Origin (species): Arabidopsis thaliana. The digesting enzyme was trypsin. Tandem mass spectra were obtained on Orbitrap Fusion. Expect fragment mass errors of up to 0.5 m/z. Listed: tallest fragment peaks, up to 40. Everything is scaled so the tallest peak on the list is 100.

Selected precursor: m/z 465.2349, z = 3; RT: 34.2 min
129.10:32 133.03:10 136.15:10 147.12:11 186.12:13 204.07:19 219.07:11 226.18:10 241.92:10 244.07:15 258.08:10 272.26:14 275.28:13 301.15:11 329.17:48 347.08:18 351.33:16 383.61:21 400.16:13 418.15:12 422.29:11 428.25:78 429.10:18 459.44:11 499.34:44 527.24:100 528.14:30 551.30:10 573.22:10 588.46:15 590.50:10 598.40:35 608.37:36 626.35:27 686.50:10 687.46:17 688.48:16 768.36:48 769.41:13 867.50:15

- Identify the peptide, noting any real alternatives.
  RGDVVVC[+57.0215]GEAFGK (confidence 99%)

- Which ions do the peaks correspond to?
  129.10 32 a1 or y1-H2O
133.03 10 unassigned
136.15 10 unassigned
147.12 11 y1
186.12 13 a2 or y2-H2O
204.07 19 y2
219.07 11 unassigned
226.18 10 unassigned
241.92 10 unassigned
244.07 15 unassigned
258.08 10 unassigned
272.26 14 unassigned
275.28 13 unassigned
301.15 11 a3
329.17 48 b3
347.08 18 unassigned
351.33 16 y3
383.61 21 unassigned
400.16 13 unassigned
418.15 12 unassigned
422.29 11 y4
428.25 78 b4
429.10 18 b4+i
459.44 11 prec-H2O^3
499.34 44 a5
527.24 100 b5
528.14 30 b5+i
551.30 10 y5
573.22 10 unassigned
588.46 15 unassigned
590.50 10 unassigned
598.40 35 unassigned
608.37 36 y6
626.35 27 b6
686.50 10 unassigned
687.46 17 unassigned
688.48 16 unassigned
768.36 48 y7
769.41 13 y7+i
867.50 15 y8

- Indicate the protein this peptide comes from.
  Translation initiation factor IF-2, chloroplastic (At1g17220, Q9SHI1), residues 707 to 719 (other genes whose proteins hold it: 1).

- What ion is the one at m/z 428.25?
  m/z 428.25 = b4; the first 4 residues (RGDV), charge 1+.

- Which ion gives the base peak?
  The peak at m/z 527.24 is b5: the first 5 residues (RGDVV), charge 1+.

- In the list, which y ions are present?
  y1, y2, y3, y4, y5, y6, y7 and y8.